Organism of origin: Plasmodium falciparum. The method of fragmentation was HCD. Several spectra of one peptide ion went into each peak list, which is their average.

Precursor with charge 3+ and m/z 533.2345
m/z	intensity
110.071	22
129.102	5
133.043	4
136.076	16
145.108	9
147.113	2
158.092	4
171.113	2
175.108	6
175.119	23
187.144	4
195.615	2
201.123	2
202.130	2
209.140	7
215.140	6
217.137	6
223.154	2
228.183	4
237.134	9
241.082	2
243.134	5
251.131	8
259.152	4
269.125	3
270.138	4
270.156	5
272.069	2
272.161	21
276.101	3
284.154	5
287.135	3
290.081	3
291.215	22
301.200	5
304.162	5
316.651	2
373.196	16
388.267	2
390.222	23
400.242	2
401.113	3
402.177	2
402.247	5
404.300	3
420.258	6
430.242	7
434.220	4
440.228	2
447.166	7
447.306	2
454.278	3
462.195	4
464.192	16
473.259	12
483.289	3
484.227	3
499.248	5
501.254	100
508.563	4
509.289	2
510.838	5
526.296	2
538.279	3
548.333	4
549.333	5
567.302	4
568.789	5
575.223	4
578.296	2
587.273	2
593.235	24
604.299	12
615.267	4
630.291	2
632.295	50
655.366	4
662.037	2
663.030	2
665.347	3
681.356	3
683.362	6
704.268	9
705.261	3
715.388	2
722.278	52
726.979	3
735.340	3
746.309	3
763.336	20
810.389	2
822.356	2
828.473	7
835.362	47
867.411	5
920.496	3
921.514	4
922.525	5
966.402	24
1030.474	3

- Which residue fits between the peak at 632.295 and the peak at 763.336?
  Here the gap is 131.041, a match for methionine (M) with its residue mass of 131.040.

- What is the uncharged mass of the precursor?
  1596.682 Da; that is (m/z − 1.00728) times 3.

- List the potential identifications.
  1. [iTRAQ4plex]-GGNQMMIEEC[Carbamidomethyl]ER, 0.99

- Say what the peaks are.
  immonium C(cam) (133.043), cleaved tag (145.108), y1-NH3 (158.092), y1 (175.119), b1 (202.130), int IE-CO (215.140), int IE (243.134), b2 (259.152), int EC[Carbamidomethyl]-H2O (272.069), y2-NH3 (287.135), int EC[Carbamidomethyl] (290.081), y2 (304.162), b3 (373.196), y3-NH3 (447.166), y3 (464.192), a4 (473.259), b4-NH3 (484.227), b4 (501.254), y4-H2O (575.223), y4 (593.235), a5 (604.299), b5-NH3 (615.267), b5 (632.295), y5-H2O (704.268), y5-H2O M+1 (705.261), y5 (722.278), a6 (735.340), b6-NH3 (746.309), b6 (763.336), y6 (835.362), y7 (966.402)

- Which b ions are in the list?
  b1, b2, b3, b4, b5 and b6.

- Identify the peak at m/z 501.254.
  The ion at m/z 501.254 is b4, corresponding to the first 4 residues (GGNQ), charge 1+.

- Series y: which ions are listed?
  y1, y2, y3, y4, y5, y6 and y7.